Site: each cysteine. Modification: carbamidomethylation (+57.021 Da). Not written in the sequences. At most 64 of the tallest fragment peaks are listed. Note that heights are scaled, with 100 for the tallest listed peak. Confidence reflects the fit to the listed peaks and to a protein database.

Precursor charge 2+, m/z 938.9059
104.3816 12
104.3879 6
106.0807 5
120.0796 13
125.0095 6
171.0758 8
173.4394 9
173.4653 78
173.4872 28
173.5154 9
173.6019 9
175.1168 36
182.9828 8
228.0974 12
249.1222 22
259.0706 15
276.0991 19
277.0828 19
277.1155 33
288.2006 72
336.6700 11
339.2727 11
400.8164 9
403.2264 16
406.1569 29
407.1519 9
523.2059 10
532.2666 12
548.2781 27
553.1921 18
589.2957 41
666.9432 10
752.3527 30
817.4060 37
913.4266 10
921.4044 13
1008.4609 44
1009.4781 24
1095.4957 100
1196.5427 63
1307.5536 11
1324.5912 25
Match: FEEM(ox)QTSAGQYGEDLR
Estimated confidence: secure, 99%
Calculated mass: 1875.7945 Da
Intensity explained: 58%
Cleavages seen: 11 of 15
Protein match: Keratin, type II cytoskeletal 8 (H4Q32_012268, A0ABQ8MPB2)
Protein positions: 321-336
Taxon: Labeo rohita
Neutral mass: 1875.797 Da
Order not shown by the fragments: F1-E2, A8-Q10, Y11-G12
Labelled peaks:
120.0796: immonium F
175.1168: y1
249.1222: a2
259.0706: int. EM(ox)-18
276.0991: int. M(ox)Q
277.0828: int. EM(ox)
277.1155: b2
288.2006: y2
403.2264: y3
406.1569: b3
532.2666: y4
553.1921: b4
752.3527: y6
1008.4609: y9
1095.4957: y10
1196.5427: y11
1324.5912: y12

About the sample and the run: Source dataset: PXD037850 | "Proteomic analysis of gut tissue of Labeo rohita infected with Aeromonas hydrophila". Organism of origin: Labeo rohita. The sample: material: intestine tissue; treatment: vehicle (PBS injection); time: 48 hours post infection. Peptides were generated by digestion with trypsin. Acquisition: HCD on Orbitrap Fusion.